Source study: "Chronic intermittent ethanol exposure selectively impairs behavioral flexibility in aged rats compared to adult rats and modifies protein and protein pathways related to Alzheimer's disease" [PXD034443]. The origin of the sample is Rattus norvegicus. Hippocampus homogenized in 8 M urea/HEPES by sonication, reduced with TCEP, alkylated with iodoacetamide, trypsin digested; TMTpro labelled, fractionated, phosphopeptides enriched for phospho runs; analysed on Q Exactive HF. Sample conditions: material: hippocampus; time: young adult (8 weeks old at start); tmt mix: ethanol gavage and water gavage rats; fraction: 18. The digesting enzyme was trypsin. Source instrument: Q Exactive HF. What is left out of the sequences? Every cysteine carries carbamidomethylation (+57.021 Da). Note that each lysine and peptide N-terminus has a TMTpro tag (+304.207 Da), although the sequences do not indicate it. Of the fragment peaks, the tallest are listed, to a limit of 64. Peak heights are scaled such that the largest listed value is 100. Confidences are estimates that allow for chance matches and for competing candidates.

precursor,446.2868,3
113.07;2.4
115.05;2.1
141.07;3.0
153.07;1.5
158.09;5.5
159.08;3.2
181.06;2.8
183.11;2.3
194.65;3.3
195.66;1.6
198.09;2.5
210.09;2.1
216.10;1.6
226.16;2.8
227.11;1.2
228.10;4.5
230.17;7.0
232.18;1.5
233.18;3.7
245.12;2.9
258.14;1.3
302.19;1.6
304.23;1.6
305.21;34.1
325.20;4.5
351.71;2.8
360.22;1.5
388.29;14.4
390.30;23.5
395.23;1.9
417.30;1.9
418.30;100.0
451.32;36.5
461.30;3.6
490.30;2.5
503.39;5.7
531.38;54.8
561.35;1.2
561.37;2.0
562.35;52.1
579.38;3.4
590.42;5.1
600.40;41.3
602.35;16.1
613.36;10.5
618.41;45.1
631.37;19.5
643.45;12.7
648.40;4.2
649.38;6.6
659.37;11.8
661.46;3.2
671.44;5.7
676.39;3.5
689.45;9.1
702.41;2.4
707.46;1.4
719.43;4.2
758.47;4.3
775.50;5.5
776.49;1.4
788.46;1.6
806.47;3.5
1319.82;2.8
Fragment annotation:
mz,ion
113.07,internal-AS(-18.01)-CO
141.07,internal-AS(-18.01)
159.08,internal-SA
198.09,internal-S(-18.01)Q
210.09,internal-SAS(-18.01)-H2O
226.16,y1++
228.10,internal-SAS(-18.01)
305.21,tag ion
351.71,y4-NH3++
360.22,y4++
390.30,a1
395.23,y5-NH3++
418.30,b1
451.32,y1
503.39,a2
531.38,b2
561.37,y2-H2O
562.35,y2-NH3
579.38,y2
590.42,a3
600.40,b3-H2O
618.41,b3
631.37,y3-NH3
648.40,y3
661.46,a4
671.44,b4-H2O
689.45,b4
702.41,y4-NH3
719.43,y4
758.47,b5
788.46,y5-H2O
806.47,y5
Peptide call: LLSAS(-18.01)QK
Est. probability: 0.90
Calculated monoisotopic mass: 1335.8371 Da | Mass error: +1.1 ppm | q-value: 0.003 | Protein match: Cytochrome c oxidase subunit 4 isoform 1, mitochondrial (Cox4i1, P10888) | Position in protein: 54-60 | Species: Rattus norvegicus | Measured neutral mass: 1335.839 Da | Residues the ladder does not order: none